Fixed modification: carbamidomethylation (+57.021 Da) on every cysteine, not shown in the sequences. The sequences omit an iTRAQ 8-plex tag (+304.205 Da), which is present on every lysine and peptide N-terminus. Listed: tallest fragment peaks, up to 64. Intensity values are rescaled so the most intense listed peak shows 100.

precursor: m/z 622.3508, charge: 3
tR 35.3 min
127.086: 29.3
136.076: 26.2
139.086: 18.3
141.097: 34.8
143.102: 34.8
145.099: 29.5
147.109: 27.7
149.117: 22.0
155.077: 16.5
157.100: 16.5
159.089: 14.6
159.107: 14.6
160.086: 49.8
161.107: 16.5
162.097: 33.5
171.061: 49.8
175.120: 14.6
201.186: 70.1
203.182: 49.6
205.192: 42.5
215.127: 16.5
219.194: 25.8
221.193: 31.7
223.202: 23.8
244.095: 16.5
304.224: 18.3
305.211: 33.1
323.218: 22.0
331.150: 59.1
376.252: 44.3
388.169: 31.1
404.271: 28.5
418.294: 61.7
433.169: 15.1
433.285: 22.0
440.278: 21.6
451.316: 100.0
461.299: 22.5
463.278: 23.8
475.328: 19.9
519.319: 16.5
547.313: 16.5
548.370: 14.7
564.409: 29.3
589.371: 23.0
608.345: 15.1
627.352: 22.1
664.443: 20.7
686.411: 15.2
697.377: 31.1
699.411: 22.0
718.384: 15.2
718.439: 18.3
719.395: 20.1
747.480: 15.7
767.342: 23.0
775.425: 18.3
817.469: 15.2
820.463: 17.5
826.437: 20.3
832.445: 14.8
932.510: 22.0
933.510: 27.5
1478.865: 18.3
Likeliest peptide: ASYAEQLSM[+15.9949]LK
Certainty: 98%
PTMs: oxidation on M9
Theoretical neutral mass: 1864.0226 Da
Error: +4.3 ppm
Intensity explained: 19%
Cleavages seen: 6 of 10
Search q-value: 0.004
From protein: Nuclear mitotic apparatus protein 1 (Numa1, E9Q7G0)
Protein's organism: Mus musculus
What each peak is:
imm. Y: 136.076
tag ion: 305.211
b1: 376.252
y1: 451.316
b2: 463.278
y2: 564.409
b3-18: 608.345
b4: 697.377
b5: 826.437

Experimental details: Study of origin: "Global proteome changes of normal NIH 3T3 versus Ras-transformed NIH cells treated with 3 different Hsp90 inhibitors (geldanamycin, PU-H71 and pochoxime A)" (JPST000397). The sample derives from Mus musculus. Sample details: material: cultured fibroblast cells; time: 24 h treatment; medium: DMEM with 10% fetal bovine serum; mixed in run: normal NIH-3T3 and Ras-transformed NIH-3T3 cells treated with vehicle (DMSO), geldanamycin, PU-H71 or pochoxime A. Protease: trypsin. Spectrometer: TripleTOF 5600.